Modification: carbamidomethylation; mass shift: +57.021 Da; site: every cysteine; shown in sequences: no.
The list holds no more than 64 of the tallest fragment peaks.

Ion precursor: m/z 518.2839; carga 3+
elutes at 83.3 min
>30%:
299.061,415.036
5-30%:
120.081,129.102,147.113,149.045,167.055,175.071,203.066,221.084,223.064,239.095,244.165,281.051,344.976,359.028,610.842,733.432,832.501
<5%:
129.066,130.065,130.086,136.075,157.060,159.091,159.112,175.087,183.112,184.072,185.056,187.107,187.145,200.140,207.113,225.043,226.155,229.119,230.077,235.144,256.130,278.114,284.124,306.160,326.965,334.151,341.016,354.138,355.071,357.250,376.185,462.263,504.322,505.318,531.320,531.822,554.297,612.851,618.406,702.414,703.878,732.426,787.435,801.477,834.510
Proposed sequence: NDVYNIFKEIGIK 90%
Mods: none | Molecular formula: C72H113N17O21 | Monoisotopic mass: 1551.8297 Da | Mass error: +0.1 ppm | Matched intensity: 11% | Bonds covered: 6 of 12 | Species: Dicentrarchus labrax | Residues the ladder does not order: N1-D2, N5-I6, F7-I10, G11-I12
Fragment assignments:
immonium F	120.081
y1-H2O	129.102
y1-NH3	130.086
immonium Y	136.075
y1	147.113
y3 2+	159.112
b2	230.077
y9 2+	531.320
y9 2+ iso1	531.822
y10 2+	612.851
b12 2+	703.878
y7	834.510

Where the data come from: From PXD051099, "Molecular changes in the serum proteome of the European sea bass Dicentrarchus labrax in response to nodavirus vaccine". The sample derives from Dicentrarchus labrax. Conditions of this sample: material: blood serum. The proteins underwent trypsin digestion. Acquisition was done on Orbitrap Exploris 480.